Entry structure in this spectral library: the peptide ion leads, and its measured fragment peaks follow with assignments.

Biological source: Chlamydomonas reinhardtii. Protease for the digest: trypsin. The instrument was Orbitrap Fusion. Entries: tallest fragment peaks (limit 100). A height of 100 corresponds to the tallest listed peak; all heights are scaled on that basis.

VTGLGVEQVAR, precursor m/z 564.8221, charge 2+
84.0445, 6 "immonium E-18"
84.0812, 20
86.0969, 76 "immonium L/I"
101.0603, 5
101.0714, 7 "immonium Q"
110.0716, 8
129.1021, 20
130.0862, 9
133.0606, 21
145.0968, 19
147.1120, 7
155.1175, 6
173.0543, 7
173.0917, 19
173.1276, 35 "a2"
175.1192, 11 "y1"
183.1127, 6 "b2-18"
199.1804, 6
201.1226, 20 "b2"
240.1340, 32 "b3-18"
256.1290, 36
258.1441, 7 "b3"
270.1099, 6
274.1388, 8
327.2033, 9 "int(GLGV)"
355.1989, 6
378.2008, 10
407.7003, 6
473.2797, 6 "y4"
486.2912, 36
602.3258, 32 "y5"
701.3965, 9 "y6"
755.3853, 46
758.4127, 100 "y7"
928.5213, 60 "y9"
1029.5674, 8 "y10"
Match probability: 0.99